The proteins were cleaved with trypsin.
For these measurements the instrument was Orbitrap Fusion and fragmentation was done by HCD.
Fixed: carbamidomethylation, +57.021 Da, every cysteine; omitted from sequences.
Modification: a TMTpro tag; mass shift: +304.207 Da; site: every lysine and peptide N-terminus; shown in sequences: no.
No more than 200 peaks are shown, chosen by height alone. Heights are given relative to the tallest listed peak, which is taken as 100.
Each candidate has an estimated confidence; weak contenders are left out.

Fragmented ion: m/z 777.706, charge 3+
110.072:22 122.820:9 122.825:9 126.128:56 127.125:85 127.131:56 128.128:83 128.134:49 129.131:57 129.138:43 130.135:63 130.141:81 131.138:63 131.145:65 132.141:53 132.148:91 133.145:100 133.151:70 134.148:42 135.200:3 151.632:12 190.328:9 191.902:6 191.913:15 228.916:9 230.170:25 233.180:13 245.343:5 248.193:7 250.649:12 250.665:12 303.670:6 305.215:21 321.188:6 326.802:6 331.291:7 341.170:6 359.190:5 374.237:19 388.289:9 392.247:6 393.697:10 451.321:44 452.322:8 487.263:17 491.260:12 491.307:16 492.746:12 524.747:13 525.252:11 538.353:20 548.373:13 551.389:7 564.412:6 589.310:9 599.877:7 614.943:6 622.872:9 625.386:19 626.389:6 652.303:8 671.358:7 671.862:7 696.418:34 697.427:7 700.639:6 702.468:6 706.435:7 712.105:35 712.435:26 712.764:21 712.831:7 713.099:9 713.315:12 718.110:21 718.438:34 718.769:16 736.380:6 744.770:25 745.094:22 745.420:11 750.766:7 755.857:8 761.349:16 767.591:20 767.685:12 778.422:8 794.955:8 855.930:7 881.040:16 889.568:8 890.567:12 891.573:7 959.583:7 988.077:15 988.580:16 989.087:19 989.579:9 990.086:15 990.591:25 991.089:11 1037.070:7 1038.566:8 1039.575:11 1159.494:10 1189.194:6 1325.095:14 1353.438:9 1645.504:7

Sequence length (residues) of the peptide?
The peptide has 15 residues.

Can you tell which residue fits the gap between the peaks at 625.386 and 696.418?
The spacing of 71.032 matches alanine (A), whose residue mass is 71.037.

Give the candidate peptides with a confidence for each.
M(ox)HQS(ph)FDFDGGIASSK, 99%

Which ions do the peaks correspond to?
110.072 [Imm-H]; 126.128 [reporter ion]; 127.125 [reporter ion]; 127.131 [reporter ion]; 128.128 [reporter ion]; 128.134 [reporter ion]; 129.131 [reporter ion]; 129.138 [reporter ion]; 130.135 [reporter ion]; 130.141 [reporter ion]; 131.138 [reporter ion]; 131.145 [reporter ion]; 132.141 [reporter ion]; 132.148 [reporter ion]; 133.145 [reporter ion]; 133.151 [reporter ion]; 134.148 [reporter ion]; 305.215 [intact tag]; 359.190 [b3++]; 393.697 [b4-H3PO4++]; 451.321 [y1]; 452.322 [y1 M+1]; 524.747 [b6-H3PO4++]; 525.252 [b6-H3PO4++ M+1]; 538.353 [y2]; 589.310 [b2]; 625.386 [y3]; 626.389 [y3 M+1]; 696.418 [y4]; 697.427 [y4 M+1]

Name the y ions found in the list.
y1, y2, y3 and y4.

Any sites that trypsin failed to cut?
It has none.

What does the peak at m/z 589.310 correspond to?
m/z 589.310 is due to b2, that is, the first 2 residues (MH), charge 1+.